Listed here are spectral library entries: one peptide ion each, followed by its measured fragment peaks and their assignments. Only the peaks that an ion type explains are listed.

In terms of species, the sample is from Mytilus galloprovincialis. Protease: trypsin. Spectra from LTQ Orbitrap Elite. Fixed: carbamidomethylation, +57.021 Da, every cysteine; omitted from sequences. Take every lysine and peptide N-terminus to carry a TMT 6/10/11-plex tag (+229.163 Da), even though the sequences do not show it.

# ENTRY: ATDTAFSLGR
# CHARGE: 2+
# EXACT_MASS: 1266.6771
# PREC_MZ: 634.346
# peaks
112.09,52 = R-NH3 immonium
120.08,360 = F immonium
158.09,130 = y(1)-NH3
175.12,488 = y(1)
215.11,194 = y(2)-NH3
230.17,999 = cleaved tag
232.14,83 = y(2)
273.21,180 = a(1)
301.21,197 = b(1)
345.22,94 = y(3)
402.25,71 = b(2)
432.26,136 = y(4)
517.28,459 = b(3)
600.32,74 = b(4)-H2O
618.33,285 = b(4)
650.36,121 = y(6)
661.37,226 = a(5)
689.36,804 = b(5)
751.41,945 = y(7)
818.43,128 = b(6)-H2O
836.43,496 = b(6)
866.43,173 = y(8)
895.47,85 = a(7)
905.45,176 = b(7)-H2O
923.46,451 = b(7)
967.47,226 = y(9)
Estimated confidence: 99%

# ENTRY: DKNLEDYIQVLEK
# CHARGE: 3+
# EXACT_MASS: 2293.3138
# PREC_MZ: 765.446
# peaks
136.08,265 = Y immonium
230.17,688 = cleaved tag
345.20,259 = b(1)
376.27,635 = y(1)
505.32,282 = y(2)
618.40,822 = y(3)
717.47,405 = y(4)
828.50,657 = y(5)-NH3
958.61,382 = y(6)
1173.64,999 = b(6)
Estimated confidence: 99%

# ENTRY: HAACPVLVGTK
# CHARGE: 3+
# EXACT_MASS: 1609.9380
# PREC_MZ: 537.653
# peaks
110.07,210 = H immonium
133.04,163 = C(cam) immonium
230.17,999 = cleaved tag
339.23,24 = a(1)
367.23,174 = b(1)
376.28,499 = y(1)
438.27,250 = b(2)
459.31,38 = y(2)-H2O
477.32,72 = y(2)
509.30,489 = b(3)
516.33,105 = y(3)-H2O
534.34,663 = y(3)
615.40,54 = y(4)-H2O
633.41,521 = y(4)
641.34,245 = a(4)
669.33,883 = b(4)
728.48,50 = y(5)-H2O
746.50,175 = y(5)
865.45,128 = b(6)
978.53,40 = b(7)
Estimated confidence: 99%

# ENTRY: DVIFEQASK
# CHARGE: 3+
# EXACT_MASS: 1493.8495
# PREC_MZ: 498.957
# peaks
101.07,67 = Q immonium
102.05,317 = E immonium
120.08,941 = F immonium
230.17,288 = cleaved tag
345.20,302 = b(1)
376.27,255 = y(1)
416.27,232 = a(2)
444.26,661 = b(2)
463.31,203 = y(2)
516.33,146 = y(3)-H2O
529.35,205 = a(3)
534.34,410 = y(3)
557.35,999 = b(3)
645.37,110 = y(4)-NH3
676.42,139 = a(4)
704.42,271 = b(4)
833.46,121 = b(5)
Estimated confidence: 99%

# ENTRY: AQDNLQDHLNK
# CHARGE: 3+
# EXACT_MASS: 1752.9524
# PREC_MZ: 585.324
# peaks
110.07,643 = H immonium
230.17,538 = cleaved tag
273.21,60 = a(1)
376.28,266 = y(1)
429.27,98 = b(2)
490.32,504 = y(2)
544.29,484 = b(3)
603.40,629 = y(3)
630.34,111 = a(4)
658.33,605 = b(4)
740.46,142 = y(4)
771.42,168 = b(5)
855.49,146 = y(5)
899.47,84 = b(6)
996.48,93 = b(7)-H2O
1014.51,999 = b(7)
Estimated confidence: 99%

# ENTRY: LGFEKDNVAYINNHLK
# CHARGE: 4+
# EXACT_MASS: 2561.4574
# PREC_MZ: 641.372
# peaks
102.06,46 = E immonium
110.07,999 = H immonium
120.08,239 = F immonium
230.17,870 = cleaved tag
315.26,96 = a(1)
343.25,118 = b(1)
376.28,806 = y(1)
400.27,85 = b(2)
489.36,644 = y(2)
626.42,146 = y(3)
631.86,60 = b(7)^2
716.91,109 = b(9)^2
740.46,73 = y(4)
798.44,46 = b(10)^2
837.47,98 = y(5)-NH3
854.50,115 = y(5)
967.58,71 = y(6)
1201.69,81 = y(8)
1361.78,104 = b(8)
Estimated confidence: 99%